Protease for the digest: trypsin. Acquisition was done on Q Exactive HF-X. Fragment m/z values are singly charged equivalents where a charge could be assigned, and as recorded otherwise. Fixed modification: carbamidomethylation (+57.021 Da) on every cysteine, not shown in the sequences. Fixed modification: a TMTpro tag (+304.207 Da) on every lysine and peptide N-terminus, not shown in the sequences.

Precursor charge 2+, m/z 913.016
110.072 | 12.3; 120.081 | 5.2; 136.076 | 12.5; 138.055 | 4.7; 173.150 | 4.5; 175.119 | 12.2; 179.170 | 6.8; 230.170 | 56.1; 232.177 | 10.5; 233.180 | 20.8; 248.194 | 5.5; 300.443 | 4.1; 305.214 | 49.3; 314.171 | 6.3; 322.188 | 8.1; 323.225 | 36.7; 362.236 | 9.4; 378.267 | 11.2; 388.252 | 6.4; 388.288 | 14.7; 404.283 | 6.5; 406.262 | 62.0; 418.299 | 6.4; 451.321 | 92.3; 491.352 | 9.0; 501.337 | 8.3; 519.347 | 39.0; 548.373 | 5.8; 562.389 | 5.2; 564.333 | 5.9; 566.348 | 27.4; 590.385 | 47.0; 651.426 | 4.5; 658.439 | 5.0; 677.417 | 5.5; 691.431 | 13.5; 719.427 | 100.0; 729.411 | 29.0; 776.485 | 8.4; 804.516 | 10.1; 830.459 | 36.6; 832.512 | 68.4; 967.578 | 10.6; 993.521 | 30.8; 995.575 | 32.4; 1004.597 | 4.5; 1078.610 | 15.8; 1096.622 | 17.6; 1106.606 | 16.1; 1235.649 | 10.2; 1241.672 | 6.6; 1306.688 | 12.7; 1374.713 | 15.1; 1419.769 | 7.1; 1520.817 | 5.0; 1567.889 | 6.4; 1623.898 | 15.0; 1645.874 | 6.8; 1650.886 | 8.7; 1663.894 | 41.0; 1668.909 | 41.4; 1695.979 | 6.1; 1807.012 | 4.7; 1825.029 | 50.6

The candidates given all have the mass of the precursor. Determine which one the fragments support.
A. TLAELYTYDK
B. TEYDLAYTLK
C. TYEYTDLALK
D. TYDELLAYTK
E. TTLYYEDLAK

TLAELYTYDK, labeled A.

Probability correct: 99%
Ions assigned:
- b4, 719.43
- y1, 451.32
- b5, 832.51
- b1, 406.26
- prec, 1825.03
- intact tag, 305.21
- b3, 590.39
- b2, 519.35
- y4, 830.46
- b6, 995.58
- y5, 993.52
- y3, 729.41
- y2, 566.35
- b7, 1096.62
- y6, 1106.61
- b7-H2O, 1078.61
- b9, 1374.71
- a4, 691.43
- y8, 1306.69
- imm Y, 136.08
- a1, 378.27
- a6, 967.58
- y7, 1235.65
- a5, 804.52
- a2, 491.35
- b2-H2O, 501.34
- y9, 1419.77
- b8-H2O, 1241.67
- int LAE, 314.17
- a3, 562.39